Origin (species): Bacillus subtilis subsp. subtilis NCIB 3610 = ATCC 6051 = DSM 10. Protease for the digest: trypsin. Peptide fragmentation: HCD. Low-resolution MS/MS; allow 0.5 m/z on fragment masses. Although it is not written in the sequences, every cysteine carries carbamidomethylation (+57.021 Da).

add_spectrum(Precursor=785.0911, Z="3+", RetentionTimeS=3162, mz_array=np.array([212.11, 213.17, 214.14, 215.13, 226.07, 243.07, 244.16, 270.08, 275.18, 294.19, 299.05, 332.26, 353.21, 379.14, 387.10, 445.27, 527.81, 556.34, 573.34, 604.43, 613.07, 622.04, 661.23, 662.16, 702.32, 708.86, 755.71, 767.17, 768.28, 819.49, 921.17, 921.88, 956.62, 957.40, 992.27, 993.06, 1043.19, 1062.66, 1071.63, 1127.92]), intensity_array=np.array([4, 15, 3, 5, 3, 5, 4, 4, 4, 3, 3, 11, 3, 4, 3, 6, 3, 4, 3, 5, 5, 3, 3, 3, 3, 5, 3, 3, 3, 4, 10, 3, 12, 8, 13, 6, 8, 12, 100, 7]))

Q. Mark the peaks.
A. 275.18 y2, 332.26 y3, 445.27 y4, 573.34 y5, 702.32 y6, 921.17 y15++, 956.62 y16++, 992.27 y17++, 213.17 b2, 270.08 b3, 556.34 y5-NH3, 353.21 b4-H2O

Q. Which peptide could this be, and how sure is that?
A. VIGTAAGFRPFEYLEEQIGKK
Estimated probability: 99%
Other candidates: nothing close

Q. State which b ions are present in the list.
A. b2 and b3.